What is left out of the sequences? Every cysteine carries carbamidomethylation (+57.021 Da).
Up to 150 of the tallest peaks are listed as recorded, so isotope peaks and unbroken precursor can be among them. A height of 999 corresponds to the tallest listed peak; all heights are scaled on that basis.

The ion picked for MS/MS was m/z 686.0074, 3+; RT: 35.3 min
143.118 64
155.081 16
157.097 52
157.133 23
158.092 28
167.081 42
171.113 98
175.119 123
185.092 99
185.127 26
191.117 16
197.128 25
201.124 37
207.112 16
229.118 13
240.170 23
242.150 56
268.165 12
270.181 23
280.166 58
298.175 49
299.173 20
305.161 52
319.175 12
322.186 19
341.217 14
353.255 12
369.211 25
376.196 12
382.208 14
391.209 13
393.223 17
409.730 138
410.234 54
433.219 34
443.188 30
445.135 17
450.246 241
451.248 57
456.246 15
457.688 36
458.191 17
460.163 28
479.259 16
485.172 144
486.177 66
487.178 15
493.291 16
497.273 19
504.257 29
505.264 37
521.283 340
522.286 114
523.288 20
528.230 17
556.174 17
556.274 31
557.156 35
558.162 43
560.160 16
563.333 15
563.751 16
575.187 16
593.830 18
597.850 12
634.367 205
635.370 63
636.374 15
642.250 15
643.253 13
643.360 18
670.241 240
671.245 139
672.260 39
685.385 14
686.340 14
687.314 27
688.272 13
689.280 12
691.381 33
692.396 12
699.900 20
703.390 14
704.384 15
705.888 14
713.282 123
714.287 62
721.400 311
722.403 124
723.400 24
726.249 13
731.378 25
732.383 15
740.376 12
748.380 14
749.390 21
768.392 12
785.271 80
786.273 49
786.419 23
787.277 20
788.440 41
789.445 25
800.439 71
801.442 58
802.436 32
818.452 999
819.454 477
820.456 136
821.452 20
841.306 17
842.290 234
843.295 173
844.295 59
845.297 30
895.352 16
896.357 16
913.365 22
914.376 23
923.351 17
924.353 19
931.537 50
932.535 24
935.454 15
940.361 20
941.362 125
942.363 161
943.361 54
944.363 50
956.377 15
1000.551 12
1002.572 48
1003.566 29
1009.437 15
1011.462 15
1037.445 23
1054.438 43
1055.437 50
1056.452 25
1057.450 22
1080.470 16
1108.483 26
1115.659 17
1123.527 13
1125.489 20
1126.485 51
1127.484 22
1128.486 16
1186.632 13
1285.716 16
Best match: VAAFDLDGVLALPSIAGAFR with an iron(III) ion in place of three protons (+52.911 Da) (unlocalised) (0.90)
From protein: Bifunctional epoxide hydrolase 2 (Ephx2, P34914)
Organism: Mus musculus
Observed mass: 2055.000 Da
Fragment matches:
a2+: 143.118
int(GV): 157.097
int(LA-CO): 157.133
y1-NH3+: 158.092
int(PS-H2O): 167.081
b2+: 171.113
y1+: 175.119
int(PS): 185.092
int(LA): 185.127
int(SI): 201.124
int(LD): 229.118
b3+: 242.150
int(GVL): 270.181
int(LPS-H2O): 280.166
int(LPS): 298.175
y2-NH3+: 305.161
y2+: 322.186
int(GVLA): 341.217
int(ALPS): 369.211
y3-NH3+: 376.196
y3+: 393.223
y8++: 409.730
y8++ isotope: 410.234
y4-NH3+: 433.219
y4+: 450.246
y4+ isotope: 451.248
int(PSIAGA): 497.273
y5-NH3+: 504.257
y5+: 521.283
y5+ isotope: 522.286
y5+ 2nd isotope: 523.288
b5+: 557.156
y6+: 634.367
y6+ isotope: 635.370
y6+ 2nd isotope: 636.374
a6+: 642.250
b6+: 670.241
b6+ isotope: 671.245
y7-H2O+: 703.390
y7+: 721.400
y7+ isotope: 722.403
y7+ 2nd isotope: 723.400
b7+: 785.271
b7+ isotope: 786.273
b7+ 2nd isotope: 787.277
y8-H2O+: 800.439
y8-H2O+ isotope: 801.442
y8+: 818.452
y8+ isotope: 819.454
y8+ 2nd isotope: 820.456
y8+ 3rd isotope: 821.452
b8+: 842.290
b8+ isotope: 843.295
b8+ 2nd isotope: 844.295
b8+ 3rd isotope: 845.297
a9+: 913.365
a9+ isotope: 914.376
b9-H2O+: 923.351
b9-H2O+ isotope: 924.353
y9+: 931.537
y9+ isotope: 932.535
b9+: 941.362
y10+: 1002.572
b10+: 1054.438
b10+ isotope: 1055.437
y11+: 1115.659

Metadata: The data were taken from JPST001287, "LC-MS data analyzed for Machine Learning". The sample comes from Mus musculus. Recorded for this sample: strain: C57BL/6; material: liver; health: healthy adult male; extract: tryptic and Lys-C peptides; mix: light and heavy dimethyl-labelled liver digest 1:1. Digestion was done with trypsin. Which instrument? Q Exactive.